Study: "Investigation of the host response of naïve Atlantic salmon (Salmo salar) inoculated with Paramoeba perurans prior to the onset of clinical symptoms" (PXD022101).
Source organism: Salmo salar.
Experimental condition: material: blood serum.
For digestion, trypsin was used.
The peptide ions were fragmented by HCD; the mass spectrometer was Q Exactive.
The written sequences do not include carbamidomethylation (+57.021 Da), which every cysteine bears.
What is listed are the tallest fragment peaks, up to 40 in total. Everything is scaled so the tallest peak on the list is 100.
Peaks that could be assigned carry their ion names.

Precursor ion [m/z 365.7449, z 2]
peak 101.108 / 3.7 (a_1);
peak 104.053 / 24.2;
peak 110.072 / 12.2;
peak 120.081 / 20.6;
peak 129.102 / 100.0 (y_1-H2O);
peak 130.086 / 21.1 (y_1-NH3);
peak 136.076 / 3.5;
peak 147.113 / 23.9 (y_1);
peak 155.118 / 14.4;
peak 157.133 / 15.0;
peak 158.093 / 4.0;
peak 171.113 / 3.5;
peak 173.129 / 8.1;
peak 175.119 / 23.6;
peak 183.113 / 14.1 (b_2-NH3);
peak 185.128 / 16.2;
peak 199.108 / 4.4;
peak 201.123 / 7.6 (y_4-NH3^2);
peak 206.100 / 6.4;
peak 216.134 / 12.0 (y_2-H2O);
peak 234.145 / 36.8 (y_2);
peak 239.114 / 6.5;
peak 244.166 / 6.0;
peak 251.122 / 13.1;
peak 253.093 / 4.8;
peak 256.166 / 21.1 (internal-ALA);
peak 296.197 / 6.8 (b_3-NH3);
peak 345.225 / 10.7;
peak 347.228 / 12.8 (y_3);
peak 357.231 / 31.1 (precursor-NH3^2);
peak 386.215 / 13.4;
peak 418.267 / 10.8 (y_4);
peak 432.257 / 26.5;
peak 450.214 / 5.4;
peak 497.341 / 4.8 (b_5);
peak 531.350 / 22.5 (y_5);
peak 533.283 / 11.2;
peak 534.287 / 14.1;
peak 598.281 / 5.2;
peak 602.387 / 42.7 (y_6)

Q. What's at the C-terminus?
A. The residue is lysine (K).

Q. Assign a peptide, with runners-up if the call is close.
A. KALALSK (high, 99%)

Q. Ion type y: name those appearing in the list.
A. y1, y2, y3, y4, y5 and y6.

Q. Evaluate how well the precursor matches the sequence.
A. The calculated m/z comes out at 365.7447, for an error of +0.5 ppm.

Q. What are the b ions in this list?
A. b5.